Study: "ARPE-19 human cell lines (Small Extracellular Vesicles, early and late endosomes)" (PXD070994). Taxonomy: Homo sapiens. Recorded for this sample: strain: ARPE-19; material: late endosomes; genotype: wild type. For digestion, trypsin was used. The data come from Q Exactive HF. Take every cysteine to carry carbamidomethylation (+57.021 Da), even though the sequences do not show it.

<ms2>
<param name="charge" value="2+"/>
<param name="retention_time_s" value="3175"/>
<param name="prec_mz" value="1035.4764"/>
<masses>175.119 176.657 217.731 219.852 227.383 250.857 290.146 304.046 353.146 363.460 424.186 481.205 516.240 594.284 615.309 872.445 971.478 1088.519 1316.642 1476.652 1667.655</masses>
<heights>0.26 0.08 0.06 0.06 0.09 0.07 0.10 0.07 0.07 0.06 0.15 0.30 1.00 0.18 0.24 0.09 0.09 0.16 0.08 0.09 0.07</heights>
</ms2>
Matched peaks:
* 516.240 = y4
* 481.205 = b6
* 175.119 = y1
* 615.309 = y5
* 594.284 = b7
* 1088.519 = y10
* 424.186 = b5
* 290.146 = y2
* 1476.652 = y13
* 872.445 = y8
* 1316.642 = y12
* 353.146 = b4
Assignment: [-17.0265]-QPSGAGLCDISEGTVVPEDR (confidence 0.99)
Mods: cyclisation to pyroglutamate on the N-terminus
Calculated mass: 2068.9371 Da
Precursor error: +0.5 ppm
Explained intensity: 81%
Backbone bonds with an ion: 11 of 19
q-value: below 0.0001
Protein match: Syntaxin-binding protein 5 (STXBP5, Q5T5C0)
Residues: 690-709
Organism: Homo sapiens
Observed mass: 2068.938 Da
Order not shown by the fragments: Q1-G4, D9-I10, S11-E12, G13-V15, P17-E18